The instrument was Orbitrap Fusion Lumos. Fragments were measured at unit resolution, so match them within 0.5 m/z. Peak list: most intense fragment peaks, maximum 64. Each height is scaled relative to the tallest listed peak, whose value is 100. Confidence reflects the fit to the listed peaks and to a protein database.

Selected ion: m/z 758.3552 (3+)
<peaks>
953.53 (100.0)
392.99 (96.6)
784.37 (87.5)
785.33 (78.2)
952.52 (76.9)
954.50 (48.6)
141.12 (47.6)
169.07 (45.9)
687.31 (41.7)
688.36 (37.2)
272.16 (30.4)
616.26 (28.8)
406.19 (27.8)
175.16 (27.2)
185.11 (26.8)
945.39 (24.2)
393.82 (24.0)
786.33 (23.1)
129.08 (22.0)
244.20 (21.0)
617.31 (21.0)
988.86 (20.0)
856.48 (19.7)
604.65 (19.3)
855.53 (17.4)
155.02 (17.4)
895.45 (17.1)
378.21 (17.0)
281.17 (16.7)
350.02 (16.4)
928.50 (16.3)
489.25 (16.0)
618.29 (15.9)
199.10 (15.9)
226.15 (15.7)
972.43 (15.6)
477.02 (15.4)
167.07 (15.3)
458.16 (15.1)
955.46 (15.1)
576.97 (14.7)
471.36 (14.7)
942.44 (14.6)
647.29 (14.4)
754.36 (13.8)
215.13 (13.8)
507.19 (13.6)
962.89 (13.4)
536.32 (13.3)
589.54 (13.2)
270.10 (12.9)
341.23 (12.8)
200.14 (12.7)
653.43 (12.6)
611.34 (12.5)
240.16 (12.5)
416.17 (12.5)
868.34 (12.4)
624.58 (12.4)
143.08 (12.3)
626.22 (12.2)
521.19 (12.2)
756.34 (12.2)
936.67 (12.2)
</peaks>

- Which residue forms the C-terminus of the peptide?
  Arginine (R)

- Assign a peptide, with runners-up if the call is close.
  APTPGGGHPDS(ph)PGLPAPAGQQQR
Conf.: 0.90
Lower-ranked matches: APT(ph)PGGGHPDSPGLPAPAGQQQR (0.10)
Positional isomers that this scan does not fully resolve.

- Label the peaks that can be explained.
  141.12: a2, 169.07: b2, 175.16: y1, 270.10: b3, 392.99: y7(2+), 406.19: b5-18, 604.65: b13(2+), 616.26: y5, 647.29: a8, 687.31: y6, 754.36: b9-18, 784.37: y7, 855.53: y8, 868.34: y16(2+), 952.52: y9